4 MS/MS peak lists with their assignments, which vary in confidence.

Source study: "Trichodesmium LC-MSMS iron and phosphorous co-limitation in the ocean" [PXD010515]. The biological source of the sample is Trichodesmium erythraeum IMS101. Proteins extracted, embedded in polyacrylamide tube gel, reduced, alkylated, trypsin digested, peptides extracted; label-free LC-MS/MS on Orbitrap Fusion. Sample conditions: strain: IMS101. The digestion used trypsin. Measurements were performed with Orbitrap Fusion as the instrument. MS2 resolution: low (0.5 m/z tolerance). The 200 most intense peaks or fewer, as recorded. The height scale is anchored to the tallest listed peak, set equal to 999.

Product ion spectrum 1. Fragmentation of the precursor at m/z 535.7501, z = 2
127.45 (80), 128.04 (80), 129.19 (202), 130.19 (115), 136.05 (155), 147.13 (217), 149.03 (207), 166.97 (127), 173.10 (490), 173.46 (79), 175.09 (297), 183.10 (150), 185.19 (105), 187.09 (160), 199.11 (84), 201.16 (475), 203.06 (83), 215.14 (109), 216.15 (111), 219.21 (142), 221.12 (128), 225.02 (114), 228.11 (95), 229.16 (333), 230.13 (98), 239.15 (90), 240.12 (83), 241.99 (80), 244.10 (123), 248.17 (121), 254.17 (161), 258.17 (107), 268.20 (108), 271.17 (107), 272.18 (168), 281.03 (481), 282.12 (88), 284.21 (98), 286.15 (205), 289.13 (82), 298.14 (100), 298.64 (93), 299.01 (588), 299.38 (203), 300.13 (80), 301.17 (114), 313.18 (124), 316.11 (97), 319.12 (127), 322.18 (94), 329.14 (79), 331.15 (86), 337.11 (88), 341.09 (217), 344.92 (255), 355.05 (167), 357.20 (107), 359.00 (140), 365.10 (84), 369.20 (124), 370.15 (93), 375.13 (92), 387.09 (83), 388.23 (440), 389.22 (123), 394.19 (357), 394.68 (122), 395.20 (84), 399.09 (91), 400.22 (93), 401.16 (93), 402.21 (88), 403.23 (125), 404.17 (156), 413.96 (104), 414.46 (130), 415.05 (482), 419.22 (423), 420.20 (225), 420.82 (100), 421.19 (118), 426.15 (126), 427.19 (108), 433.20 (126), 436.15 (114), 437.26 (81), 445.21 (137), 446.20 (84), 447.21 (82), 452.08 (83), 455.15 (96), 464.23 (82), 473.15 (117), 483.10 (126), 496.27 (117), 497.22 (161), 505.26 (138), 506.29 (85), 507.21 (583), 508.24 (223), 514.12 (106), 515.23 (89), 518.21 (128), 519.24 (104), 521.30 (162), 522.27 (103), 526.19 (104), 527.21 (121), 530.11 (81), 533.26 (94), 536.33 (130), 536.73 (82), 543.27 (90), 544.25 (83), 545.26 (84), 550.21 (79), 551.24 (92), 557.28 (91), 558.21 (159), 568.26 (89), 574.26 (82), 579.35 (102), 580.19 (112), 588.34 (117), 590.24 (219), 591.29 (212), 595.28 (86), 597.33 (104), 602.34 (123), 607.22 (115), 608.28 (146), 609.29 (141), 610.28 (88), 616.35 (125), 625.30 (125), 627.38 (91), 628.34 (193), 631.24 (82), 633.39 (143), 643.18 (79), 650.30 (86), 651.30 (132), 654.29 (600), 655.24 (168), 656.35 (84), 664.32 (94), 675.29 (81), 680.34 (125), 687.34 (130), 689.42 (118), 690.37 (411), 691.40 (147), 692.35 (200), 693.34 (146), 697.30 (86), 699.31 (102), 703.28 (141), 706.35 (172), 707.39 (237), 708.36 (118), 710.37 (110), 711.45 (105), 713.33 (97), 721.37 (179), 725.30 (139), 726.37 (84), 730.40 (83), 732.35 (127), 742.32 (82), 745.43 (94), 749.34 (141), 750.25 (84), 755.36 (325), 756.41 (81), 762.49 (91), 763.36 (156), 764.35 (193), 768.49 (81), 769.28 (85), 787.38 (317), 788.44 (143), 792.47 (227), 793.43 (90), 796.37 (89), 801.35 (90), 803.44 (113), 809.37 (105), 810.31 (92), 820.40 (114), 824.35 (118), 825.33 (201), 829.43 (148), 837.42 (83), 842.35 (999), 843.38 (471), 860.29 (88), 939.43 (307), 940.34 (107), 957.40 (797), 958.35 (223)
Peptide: IDSTFSMNR, firm
Explained intensity: 21% | Taxon: Trichodesmium erythraeum | Precursor neutral mass: 1069.486 Da
Peak identities:
m/z 842.35: y(7)
m/z 957.40: y(8)
m/z 654.29: y(5)
m/z 507.21: y(4)
m/z 201.16: a(2)
m/z 843.38: y(7) M+1
m/z 229.16: b(2)
m/z 755.36: y(6)
m/z 175.09: y(1)
m/z 420.20: y(3)
m/z 958.35: y(8) M+1
m/z 508.24: y(4) M+1
m/z 764.35: b(7)-H2O
m/z 655.24: y(5) M+1
m/z 651.30: b(6)
m/z 271.17: y(2)-H2O
m/z 298.14: b(3)-H2O
m/z 316.11: b(3)
m/z 289.13: y(2)
m/z 756.41: y(6) M+1

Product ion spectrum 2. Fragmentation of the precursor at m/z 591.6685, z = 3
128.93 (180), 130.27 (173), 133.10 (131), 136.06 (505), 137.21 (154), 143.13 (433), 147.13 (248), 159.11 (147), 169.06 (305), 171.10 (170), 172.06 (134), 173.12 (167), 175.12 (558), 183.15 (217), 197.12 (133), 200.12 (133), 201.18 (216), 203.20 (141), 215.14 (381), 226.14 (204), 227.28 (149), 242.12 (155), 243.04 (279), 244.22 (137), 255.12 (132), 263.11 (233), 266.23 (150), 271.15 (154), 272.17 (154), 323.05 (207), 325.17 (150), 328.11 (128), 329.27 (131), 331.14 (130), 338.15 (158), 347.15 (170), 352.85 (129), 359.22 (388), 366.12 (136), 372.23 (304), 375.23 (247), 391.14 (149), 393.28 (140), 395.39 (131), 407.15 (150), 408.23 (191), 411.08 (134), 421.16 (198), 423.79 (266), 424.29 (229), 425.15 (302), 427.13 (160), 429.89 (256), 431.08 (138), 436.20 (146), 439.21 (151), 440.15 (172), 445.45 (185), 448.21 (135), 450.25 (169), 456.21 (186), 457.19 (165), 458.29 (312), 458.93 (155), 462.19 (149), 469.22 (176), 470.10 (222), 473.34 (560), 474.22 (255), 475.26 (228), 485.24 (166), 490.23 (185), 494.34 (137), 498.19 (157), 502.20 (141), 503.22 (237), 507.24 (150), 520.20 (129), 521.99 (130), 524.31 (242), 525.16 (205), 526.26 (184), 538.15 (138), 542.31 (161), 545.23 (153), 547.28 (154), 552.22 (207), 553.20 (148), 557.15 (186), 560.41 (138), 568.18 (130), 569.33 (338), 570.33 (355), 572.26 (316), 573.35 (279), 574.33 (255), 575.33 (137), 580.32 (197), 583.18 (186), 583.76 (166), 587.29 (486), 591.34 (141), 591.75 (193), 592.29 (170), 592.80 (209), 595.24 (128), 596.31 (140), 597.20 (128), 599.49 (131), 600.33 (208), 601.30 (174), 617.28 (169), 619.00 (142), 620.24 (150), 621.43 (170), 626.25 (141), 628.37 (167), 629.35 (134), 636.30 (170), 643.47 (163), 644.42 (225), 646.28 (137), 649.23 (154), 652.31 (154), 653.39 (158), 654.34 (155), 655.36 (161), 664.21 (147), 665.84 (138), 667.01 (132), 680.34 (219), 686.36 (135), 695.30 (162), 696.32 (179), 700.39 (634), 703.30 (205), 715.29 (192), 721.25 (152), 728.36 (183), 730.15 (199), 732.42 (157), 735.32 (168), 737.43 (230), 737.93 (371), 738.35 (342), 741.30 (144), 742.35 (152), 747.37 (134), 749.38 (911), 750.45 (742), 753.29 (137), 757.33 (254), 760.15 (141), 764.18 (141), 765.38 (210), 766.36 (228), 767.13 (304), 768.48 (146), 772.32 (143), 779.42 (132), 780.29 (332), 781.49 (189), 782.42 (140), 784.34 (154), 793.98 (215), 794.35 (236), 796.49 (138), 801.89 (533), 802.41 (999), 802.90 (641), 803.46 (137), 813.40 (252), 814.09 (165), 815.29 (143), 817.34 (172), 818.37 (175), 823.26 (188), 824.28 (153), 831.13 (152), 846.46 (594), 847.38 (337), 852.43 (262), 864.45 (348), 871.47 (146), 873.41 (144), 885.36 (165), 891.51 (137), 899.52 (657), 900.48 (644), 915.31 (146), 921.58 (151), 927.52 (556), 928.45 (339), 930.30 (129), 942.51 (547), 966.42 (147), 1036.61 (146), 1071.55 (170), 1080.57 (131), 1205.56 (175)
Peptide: AVELRPNFPPQVHIR, firm
Explained intensity: 15% | Taxon: Trichodesmium erythraeum | Precursor neutral mass: 1771.984 Da
Peak identities:
m/z 802.41: y(13)^2
m/z 749.38: y(6)
m/z 846.46: y(7)
m/z 175.12: y(1)
m/z 927.52: b(8)
m/z 143.13: a(2)
m/z 928.45: b(8) M+1
m/z 569.33: b(5)
m/z 847.38: y(7) M+1
m/z 425.15: y(3)
m/z 423.79: y(7)^2
m/z 524.31: y(4)
m/z 737.43: y(12)^2
m/z 171.10: b(2)
m/z 652.31: y(5)
m/z 272.17: a(3)

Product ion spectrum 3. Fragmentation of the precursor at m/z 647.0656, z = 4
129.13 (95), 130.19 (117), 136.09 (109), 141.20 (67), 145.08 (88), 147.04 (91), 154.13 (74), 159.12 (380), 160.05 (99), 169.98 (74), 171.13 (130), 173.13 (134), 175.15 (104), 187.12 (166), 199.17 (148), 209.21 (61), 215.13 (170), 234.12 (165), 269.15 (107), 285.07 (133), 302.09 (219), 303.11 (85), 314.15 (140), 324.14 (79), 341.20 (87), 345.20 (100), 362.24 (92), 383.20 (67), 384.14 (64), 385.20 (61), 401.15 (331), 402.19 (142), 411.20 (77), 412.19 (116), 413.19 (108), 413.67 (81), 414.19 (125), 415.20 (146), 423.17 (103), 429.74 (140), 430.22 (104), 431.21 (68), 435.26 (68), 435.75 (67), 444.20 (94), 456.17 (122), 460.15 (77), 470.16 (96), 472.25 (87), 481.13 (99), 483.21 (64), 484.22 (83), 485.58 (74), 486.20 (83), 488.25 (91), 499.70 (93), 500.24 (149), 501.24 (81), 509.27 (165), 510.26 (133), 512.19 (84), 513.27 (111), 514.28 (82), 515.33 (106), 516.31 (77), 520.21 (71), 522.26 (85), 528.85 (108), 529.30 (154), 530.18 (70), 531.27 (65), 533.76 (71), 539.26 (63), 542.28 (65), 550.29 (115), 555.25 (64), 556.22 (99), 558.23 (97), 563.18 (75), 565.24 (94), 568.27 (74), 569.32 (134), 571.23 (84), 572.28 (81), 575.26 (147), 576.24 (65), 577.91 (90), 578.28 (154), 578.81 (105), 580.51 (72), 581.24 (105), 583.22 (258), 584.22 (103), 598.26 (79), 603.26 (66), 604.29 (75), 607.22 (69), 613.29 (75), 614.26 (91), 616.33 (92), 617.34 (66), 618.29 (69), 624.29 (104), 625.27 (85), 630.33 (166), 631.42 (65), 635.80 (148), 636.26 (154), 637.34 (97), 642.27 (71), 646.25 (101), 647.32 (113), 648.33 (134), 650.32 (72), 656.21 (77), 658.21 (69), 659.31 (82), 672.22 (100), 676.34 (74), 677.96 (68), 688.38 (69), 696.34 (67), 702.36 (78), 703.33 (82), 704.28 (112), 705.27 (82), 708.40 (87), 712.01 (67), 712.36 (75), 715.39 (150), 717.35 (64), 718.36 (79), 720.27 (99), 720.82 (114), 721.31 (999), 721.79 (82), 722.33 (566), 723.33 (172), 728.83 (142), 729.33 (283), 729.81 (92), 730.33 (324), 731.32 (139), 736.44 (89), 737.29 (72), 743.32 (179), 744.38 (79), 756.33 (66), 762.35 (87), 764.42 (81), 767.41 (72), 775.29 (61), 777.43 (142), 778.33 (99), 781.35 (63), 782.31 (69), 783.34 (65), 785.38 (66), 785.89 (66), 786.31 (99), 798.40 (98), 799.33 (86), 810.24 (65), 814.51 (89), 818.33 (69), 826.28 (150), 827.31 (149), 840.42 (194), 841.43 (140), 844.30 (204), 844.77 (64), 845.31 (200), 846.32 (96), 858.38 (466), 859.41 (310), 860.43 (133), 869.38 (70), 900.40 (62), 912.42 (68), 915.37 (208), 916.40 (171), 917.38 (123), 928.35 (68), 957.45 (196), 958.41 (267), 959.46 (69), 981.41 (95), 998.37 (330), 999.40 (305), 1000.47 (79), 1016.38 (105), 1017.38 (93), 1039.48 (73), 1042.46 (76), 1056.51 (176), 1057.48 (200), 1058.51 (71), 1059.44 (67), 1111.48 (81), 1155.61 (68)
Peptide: ATSDHAFNATLWDVVVHPDFQSK, firm
Explained intensity: 27% | Taxon: Trichodesmium erythraeum | Precursor neutral mass: 2584.233 Da
Peak identities:
m/z 721.31: y(6)
m/z 858.38: y(7)
m/z 159.12: imm(W)
m/z 998.37: b(10)-H2O
m/z 730.33: b(7)
m/z 859.41: y(7) M+1
m/z 583.22: b(6)
m/z 915.37: b(9)
m/z 844.30: b(8)
m/z 957.45: y(8)
m/z 840.42: y(7)-H2O
m/z 1056.51: y(9)
m/z 234.12: y(2)
m/z 509.27: y(4)
m/z 826.28: b(8)-H2O
m/z 635.80: y(11)^2
m/z 728.83: y(12)^2
m/z 731.32: b(7) M+1
m/z 173.13: b(2)
m/z 704.28: y(6)-NH3
m/z 1016.38: b(10)
m/z 624.29: y(5)
m/z 584.22: b(6) M+1
m/z 345.20: y(3)-NH3
m/z 981.41: b(18)^2
m/z 565.24: b(6)-H2O or b(11)^2
m/z 362.24: y(3)
m/z 147.04: y(1)
m/z 145.08: a(2)
m/z 512.19: b(5)
m/z 703.33: y(6)-H2O
m/z 607.22: y(5)-NH3
m/z 1155.61: y(10)
m/z 785.38: y(13)^2

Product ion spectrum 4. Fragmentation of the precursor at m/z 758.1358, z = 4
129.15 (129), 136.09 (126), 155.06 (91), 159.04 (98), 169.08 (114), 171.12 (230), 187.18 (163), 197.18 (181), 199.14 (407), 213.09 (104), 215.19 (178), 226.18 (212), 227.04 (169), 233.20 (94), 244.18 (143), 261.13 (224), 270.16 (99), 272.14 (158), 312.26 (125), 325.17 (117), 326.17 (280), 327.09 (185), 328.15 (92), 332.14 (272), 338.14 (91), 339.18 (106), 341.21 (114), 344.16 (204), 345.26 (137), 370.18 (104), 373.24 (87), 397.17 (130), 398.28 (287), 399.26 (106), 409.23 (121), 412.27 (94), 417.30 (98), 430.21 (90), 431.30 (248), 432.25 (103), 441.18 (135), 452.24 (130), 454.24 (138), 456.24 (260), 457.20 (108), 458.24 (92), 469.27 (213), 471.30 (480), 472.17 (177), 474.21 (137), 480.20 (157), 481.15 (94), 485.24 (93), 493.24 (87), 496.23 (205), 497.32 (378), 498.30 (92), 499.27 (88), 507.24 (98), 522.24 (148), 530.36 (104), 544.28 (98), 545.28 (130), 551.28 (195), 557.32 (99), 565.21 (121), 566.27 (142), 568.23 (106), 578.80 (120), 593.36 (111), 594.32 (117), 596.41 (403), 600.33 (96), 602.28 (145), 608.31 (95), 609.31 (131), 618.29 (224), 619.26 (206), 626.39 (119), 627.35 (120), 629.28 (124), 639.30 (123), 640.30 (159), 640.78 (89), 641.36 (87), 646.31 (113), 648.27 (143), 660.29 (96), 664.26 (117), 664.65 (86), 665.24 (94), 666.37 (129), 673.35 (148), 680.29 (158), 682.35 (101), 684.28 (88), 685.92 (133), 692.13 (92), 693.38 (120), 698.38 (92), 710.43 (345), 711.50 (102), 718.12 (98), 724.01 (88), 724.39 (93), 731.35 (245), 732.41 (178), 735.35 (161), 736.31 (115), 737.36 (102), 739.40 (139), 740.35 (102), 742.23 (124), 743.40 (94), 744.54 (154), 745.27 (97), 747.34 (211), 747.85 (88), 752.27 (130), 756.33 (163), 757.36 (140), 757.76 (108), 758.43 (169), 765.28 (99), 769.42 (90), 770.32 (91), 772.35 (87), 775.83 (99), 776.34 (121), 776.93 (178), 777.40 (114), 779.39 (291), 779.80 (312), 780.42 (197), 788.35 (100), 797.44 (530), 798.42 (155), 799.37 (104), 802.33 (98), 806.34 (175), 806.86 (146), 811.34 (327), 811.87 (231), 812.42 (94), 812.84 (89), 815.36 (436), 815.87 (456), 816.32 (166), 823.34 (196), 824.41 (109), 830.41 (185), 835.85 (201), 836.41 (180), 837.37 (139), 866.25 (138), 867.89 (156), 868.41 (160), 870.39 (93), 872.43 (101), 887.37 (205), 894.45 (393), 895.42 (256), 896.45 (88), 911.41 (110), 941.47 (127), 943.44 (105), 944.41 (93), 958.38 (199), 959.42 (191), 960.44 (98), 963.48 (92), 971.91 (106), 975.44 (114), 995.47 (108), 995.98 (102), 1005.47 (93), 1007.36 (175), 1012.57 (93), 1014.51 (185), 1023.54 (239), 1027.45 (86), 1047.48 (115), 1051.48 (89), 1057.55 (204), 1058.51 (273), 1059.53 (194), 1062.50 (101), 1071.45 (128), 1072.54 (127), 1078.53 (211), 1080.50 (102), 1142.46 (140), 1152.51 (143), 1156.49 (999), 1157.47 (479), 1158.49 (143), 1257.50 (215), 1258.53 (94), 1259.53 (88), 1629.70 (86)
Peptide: KGIVVVNSPEGNTIAAAEHALAMM[+15.9949]LSM[+15.9949]SR, fair; else KGIVVVNSPEGNTIAAAEHALAM[+15.9949]MLSM[+15.9949]SR, speculative
Too few site-determining ions to place the modification firmly.
Taxon: Trichodesmium erythraeum | Precursor neutral mass: 3028.514 Da
Peak identities for the first candidate:
m/z 797.44: b(8)
m/z 596.41: b(6)
m/z 894.45: b(9)
m/z 497.32: b(5)
m/z 710.43: b(7)
m/z 811.34: y(15)^2 or b(17)^2
m/z 398.28: b(4)
m/z 895.42: b(9) M+1
m/z 1023.54: b(10)
m/z 496.23: y(4)
m/z 887.37: y(7)
m/z 958.38: y(8)
m/z 867.89: y(16)^2
m/z 798.42: b(8) M+1
m/z 1142.46: y(10)
m/z 609.31: y(5)
m/z 1071.45: y(9)
m/z 409.23: y(3)
m/z 693.38: b(7)-NH3
m/z 169.08: b(2)-NH3
m/z 975.44: y(18)^2
m/z 711.50: b(7) M+1
m/z 1080.50: b(11)
m/z 775.83: y(14)^2 or b(16)^2
m/z 498.30: b(5) M+1